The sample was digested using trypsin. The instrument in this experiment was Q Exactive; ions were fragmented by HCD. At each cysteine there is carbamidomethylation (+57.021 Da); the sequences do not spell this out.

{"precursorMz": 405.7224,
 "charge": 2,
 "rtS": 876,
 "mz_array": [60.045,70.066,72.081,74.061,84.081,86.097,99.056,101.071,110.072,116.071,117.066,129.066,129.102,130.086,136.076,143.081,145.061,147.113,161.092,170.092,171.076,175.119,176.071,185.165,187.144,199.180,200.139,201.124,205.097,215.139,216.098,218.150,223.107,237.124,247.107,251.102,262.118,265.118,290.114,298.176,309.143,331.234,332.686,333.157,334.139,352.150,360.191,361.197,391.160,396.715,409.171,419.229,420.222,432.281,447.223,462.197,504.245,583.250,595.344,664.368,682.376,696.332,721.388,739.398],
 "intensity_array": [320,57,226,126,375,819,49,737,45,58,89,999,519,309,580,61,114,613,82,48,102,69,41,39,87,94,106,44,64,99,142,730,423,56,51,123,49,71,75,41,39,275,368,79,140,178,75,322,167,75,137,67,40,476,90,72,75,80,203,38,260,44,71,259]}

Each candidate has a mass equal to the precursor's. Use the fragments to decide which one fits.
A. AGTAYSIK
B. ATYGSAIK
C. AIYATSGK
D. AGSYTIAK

D (AGSYTIAK). The matched b and y ions number 4 for A, 3 for B, 3 for C and 10 for D.

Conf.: 0.99
Ions assigned: {"147.113": "y1", "218.150": "y2", "331.234": "y3", "432.281": "y4", "595.344": "y5", "298.176": "y5(2+)", "682.376": "y6", "739.398": "y7", "129.066": "b2", "216.098": "b3", "129.102": "y1-H2O", "130.086": "y1-NH3", "200.139": "y2-H2O", "201.124": "y2-NH3", "664.368": "y6-H2O", "332.686": "y6-H2O(2+)", "721.388": "y7-H2O", "361.197": "y7-H2O(2+)", "462.197": "b5-H2O", "101.071": "a2", "396.715": "prec-H2O(2+)", "117.066": "int GS-CO", "145.061": "int GS", "187.144": "int TI-CO", "215.139": "int TI", "223.107": "int SY-CO", "237.124": "int YT-CO", "247.107": "int YT-H2O", "251.102": "int SY", "265.118": "int YT", "334.139": "int SYT-H2O", "352.150": "int SYT", "409.171": "int GSYT", "60.045": "Imm-S", "74.061": "Imm-T", "84.081": "Imm-K-NH3", "86.097": "Imm-L/I", "136.076": "Imm-Y"}